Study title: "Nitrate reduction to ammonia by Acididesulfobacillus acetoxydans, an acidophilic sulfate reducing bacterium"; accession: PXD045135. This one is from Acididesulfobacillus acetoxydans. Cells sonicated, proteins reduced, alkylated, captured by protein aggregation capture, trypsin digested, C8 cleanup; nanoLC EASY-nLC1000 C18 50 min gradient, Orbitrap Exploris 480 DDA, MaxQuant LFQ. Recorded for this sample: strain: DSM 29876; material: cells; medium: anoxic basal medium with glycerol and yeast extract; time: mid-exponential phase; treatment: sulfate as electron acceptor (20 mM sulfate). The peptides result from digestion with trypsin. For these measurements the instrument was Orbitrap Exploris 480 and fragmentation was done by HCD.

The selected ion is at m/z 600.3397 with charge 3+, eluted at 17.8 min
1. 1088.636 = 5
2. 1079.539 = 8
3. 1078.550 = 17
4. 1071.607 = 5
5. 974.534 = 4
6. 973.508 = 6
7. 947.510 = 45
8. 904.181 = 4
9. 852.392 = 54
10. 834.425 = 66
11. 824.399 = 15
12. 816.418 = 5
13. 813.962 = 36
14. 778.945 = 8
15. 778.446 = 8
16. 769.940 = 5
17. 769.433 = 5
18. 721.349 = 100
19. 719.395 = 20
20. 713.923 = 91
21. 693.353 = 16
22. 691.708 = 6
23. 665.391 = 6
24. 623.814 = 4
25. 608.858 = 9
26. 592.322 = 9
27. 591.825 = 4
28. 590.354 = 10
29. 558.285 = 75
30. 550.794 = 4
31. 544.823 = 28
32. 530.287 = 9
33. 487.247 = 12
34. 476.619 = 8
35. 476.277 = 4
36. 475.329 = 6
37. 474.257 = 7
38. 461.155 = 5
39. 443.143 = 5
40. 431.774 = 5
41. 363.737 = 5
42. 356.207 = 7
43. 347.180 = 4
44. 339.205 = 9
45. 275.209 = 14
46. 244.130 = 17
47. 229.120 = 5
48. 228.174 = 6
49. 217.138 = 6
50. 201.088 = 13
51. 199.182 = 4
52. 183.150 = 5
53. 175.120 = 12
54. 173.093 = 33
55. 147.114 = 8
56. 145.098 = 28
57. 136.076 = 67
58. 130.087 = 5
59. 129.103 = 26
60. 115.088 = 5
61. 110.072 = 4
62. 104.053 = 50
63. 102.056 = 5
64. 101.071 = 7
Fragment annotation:
ion	m/z
y1	175.120
y7(2+)	431.774
y9	1088.636
y9(2+)	544.823
y10(2+)	608.858
y11(2+)	665.391
y12(2+)	713.923
y13(2+)	778.446
y14(2+)	813.962
b2	173.093
b3	244.130
y9-NH3	1071.607
y13-H2O(2+)	769.433
b7-H2O	693.353
a2	145.098
internal-PLQ	339.205
imm. Q	101.071
imm. E	102.056
imm. H	110.072
y13-H2O(2+) iso1	769.940
y13(2+) iso1	778.945
Shortlist:
1. TAAEPLQPELPAHLRR	0.99
PTMs: none | Elemental formula: C79H131N25O23 | Monoisotopic mass: 1797.9850 Da | Share of listed intensity explained: 32% | Bond coverage: 8 of 15 | Organism: Acididesulfobacillus acetoxydans
Probable second peptide in the scan: RQAMAYMLDEDTVKK, charge 3, m/z 600.30; its peaks: y1 147.114, y2 275.209, b3 356.207, y4 475.329, b4 487.247, b5 558.285, y5 590.354, y6 719.395, b6 721.349, y7 834.425, b7 852.392, y8 947.510, y9 1078.550